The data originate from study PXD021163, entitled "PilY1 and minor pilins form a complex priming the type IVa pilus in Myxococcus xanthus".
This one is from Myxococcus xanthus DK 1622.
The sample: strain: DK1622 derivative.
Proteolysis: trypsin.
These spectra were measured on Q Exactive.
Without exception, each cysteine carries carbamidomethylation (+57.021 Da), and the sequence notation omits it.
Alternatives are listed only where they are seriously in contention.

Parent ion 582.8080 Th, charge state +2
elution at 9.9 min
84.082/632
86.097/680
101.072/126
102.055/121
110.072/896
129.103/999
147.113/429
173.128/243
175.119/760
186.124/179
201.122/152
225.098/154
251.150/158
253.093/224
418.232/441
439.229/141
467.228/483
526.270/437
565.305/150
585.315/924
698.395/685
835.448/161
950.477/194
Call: ITDHLTTHAR
Match confidence: 99%
Competing matches: none
Mods: none | Formula: C49H81N17O16 | Precursor mass error: -2.8 ppm | Bond coverage: 6 of 9 | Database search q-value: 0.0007 | Organism: Myxococcus xanthus | Measured neutral mass: 1163.601 Da
Labelled peaks:
84.082/632 <unknown>
86.097/680 <L/I immonium>
101.072/126 <unknown>
102.055/121 <unknown>
110.072/896 <H immonium>
129.103/999 <unknown>
147.113/429 <unknown>
173.128/243 <unknown>
175.119/760 <y1>
186.124/179 <unknown>
201.122/152 <unknown>
225.098/154 <internal-DH-CO>
251.150/158 <internal-HL>
253.093/224 <internal-DH>
418.232/441 <y7++>
439.229/141 <a4>
467.228/483 <b4>
526.270/437 <y9++>
565.305/150 <unknown>
585.315/924 <y5>
698.395/685 <y6>
835.448/161 <y7>
950.477/194 <y8>